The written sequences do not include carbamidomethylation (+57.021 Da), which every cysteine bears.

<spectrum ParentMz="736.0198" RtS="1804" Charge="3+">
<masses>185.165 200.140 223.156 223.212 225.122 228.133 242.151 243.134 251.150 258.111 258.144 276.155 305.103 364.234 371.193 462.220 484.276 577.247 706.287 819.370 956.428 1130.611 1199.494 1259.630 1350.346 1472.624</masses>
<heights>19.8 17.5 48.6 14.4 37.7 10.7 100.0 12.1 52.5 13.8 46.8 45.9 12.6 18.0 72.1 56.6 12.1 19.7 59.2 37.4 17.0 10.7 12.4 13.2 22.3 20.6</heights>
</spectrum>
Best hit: IQELLHICNEHIEDGEEK
Confidence: 99%
Could also be: none
Modifications: only the fixed ones; Monoisotopic mass: 2205.0372 Da; Precursor error: +0.2 ppm; Share of listed intensity explained: 82%; Bonds covered: 10 of 17; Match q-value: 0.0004; Protein's organism: Sordaria macrospora; Precursor neutral mass: 2205.038 Da; Residues the ladder does not order: I1-Q2, L5-H6, I7-E10, G15-E16, E17-K18
Annotated peaks: 242.151: b2, 371.193: b3, 706.287: y6, 462.220: y4, 251.150: internal LH, 223.156: internal LH-CO, 258.144: y2-H2O, 276.155: y2, 225.122: b2-NH3, 819.370: y7, 1472.624: y12, 577.247: y5, 364.234: internal LLH, 956.428: y8, 484.276: b4, 243.134: internal EL

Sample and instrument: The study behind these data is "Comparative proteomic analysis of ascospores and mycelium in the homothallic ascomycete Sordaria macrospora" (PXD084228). Sample species: Sordaria macrospora. The sample: genotype: wild type; medium: SWG medium. The peptides come from proteins digested with trypsin. Instrument = Q Exactive HF; fragmentation = HCD.